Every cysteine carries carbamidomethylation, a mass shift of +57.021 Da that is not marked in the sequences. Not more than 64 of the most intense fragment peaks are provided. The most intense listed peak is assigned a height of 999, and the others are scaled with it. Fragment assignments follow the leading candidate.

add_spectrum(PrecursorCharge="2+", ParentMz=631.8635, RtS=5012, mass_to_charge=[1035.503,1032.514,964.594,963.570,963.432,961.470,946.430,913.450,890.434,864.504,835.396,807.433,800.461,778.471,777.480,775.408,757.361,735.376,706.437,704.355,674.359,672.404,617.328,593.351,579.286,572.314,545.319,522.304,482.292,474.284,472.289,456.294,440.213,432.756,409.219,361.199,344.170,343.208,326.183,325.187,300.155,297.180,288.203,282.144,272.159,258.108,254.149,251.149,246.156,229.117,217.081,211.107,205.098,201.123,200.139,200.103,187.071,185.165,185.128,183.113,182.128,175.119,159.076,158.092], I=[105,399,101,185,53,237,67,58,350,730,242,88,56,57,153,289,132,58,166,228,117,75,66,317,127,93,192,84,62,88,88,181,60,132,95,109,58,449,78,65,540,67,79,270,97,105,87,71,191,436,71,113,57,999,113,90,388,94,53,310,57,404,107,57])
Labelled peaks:
158.092	y(1)-NH3+
159.076	a(2)+
175.119	y(1)+
185.128	internal AL
187.071	b(2)+
246.156	y(2)+
251.149	internal LH
272.159	a(3)+
282.144	b(3)-H2O+
300.155	b(3)+
326.183	y(3)-NH3+
343.208	y(3)+
409.219	internal SALH
432.756	y(8)++
456.294	y(4)+
482.292	y(9)++
593.351	y(5)+
706.437	y(6)+
807.433	b(8)+
864.504	y(8)+
963.570	y(9)+
ID: GELVSALHIPAR
Assignment confidence: firm
Modified residues: none
Chemical formula: C56H95N17O16
Monoisotopic mass: 1261.7143 Da
Precursor mass error: -1.4 ppm
Cleavages seen: 9 of 11
From protein: Xanthine dehydrogenase family protein, medium subunit (SPOA0412, Q5LKG9)
Measured neutral mass: 1261.712 Da
Probable co-eluting peptide: EVAADTEALWR (2+, m/z 630.81): b(2)+ 229.117, y(2)+ 361.199, y(3)+ 474.284, y(4)+ 545.319, y(5)+ 674.359, y(6)+ 775.408, y(7)+ 890.434, y(8)+ 961.470, y(9)+ 1032.514

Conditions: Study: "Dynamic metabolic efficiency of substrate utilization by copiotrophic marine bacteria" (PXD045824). Species in the dataset: Alteromonas macleodii and Ruegeria pomeroyi DSS-3. The sample: strain: DSS-3; material: cells; medium: acetate. The digesting enzyme was trypsin. Note that the instrument was Orbitrap Fusion.